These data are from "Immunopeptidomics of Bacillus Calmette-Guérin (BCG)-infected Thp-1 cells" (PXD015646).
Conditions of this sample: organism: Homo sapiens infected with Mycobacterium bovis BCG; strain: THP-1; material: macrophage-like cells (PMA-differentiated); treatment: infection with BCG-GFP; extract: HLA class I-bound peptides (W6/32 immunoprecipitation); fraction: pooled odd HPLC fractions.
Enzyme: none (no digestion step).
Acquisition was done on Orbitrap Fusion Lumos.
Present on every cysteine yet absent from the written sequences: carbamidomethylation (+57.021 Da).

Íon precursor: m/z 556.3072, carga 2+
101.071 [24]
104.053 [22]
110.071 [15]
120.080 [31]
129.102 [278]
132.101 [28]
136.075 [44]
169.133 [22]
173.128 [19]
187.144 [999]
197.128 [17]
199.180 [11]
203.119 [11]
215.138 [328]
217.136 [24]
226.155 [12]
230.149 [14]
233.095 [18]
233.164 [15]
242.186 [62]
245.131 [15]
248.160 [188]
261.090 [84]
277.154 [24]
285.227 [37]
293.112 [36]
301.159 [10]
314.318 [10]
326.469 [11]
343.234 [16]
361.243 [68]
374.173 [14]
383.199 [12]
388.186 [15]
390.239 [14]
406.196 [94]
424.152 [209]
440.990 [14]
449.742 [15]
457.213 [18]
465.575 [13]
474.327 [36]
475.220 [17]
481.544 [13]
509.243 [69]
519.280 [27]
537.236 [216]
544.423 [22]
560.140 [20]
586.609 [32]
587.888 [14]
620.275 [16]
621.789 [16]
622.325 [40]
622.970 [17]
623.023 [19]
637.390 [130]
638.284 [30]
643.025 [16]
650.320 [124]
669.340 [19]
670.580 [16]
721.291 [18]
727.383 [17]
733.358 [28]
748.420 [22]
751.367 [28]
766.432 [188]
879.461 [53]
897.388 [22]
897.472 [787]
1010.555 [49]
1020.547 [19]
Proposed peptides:
1) TLMEYLIKT, 0.99
Mods: none | Formula: C51H86N10O15S | Calculated mass: 1110.5995 Da | Precursor mass error: +0.3 ppm | Explained intensity: 78% | Backbone bonds with an ion: 7 of 8 | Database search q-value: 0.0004 | Residues the ladder does not order: K8-T9
Ion assignments: y2 (248.160), y3 (361.243), y4 (474.327), y5 (637.390), y6 (766.432), y7 (897.472), y8 (1010.555), b2 (215.138), b4 (475.220), b5 (638.284), b6 (751.367), y2-18 (230.149), y3-18 (343.234), y6-18 (748.420), y7-18 (879.461), b2-18 (197.128), b4-18 (457.213), b5-18 (620.275), b6-18 (733.358), a2 (187.144), internal-LM-28 (217.136), internal-ME-28 (233.095), internal-IK (242.186), internal-LM (245.131), internal-ME (261.090), internal-YL (277.154), internal-EY (293.112), internal-LME (374.173), internal-EYL-18 (388.186), internal-YLI (390.239), internal-EYL (406.196), internal-MEY (424.152), internal-EYLI (519.280), internal-LMEY (537.236), imm(M) (104.053), imm(Y) (136.075)